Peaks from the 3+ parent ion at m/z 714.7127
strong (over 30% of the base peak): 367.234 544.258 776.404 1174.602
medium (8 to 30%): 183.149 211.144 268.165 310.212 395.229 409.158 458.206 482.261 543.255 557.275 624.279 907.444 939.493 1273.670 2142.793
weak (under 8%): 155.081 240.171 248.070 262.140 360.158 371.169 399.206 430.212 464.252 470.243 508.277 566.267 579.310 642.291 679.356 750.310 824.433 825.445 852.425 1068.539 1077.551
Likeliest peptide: QIGISC[+57.0215]PIVPGIMPINNYR (90%)
Mods: carbamidomethylation on C6; Theoretical neutral mass: 2141.1126 Da; Precursor mass error: +1.7 ppm; Matched intensity: 70%; Cleavages seen: 7 of 18; From protein: Methylenetetrahydrofolate reductase (NADH) 2 (MTHFR2, O80585); Protein positions: 210-228; Protein's organism: Arabidopsis thaliana; Measured neutral mass: 2141.116 Da
Fragment assignments:
mz,ion
155.08,internal-PG
183.15,internal-PI-CO
211.14,internal-PI
248.07,internal-SC[+57.0215]
268.17,internal-PGI
310.21,internal-PIV
367.23,internal-IVPG
395.23,b(4)-NH3
399.21,internal-PGIM
458.21,internal-ISC[+57.0215]P
470.24,internal-C[+57.0215]PIV
482.26,b(5)-NH3
566.27,y(4)
642.29,b(6)-NH3
679.36,y(5)
776.40,y(6)
852.43,b(8)-NH3
907.44,y(7)
1077.55,y(9)
1174.60,y(10)
1273.67,y(11)

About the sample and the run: Organism of origin: Arabidopsis thaliana. Protease used: trypsin. The data come from Q Exactive HF. Fragment m/z values are singly charged equivalents where a charge could be assigned, and as recorded otherwise.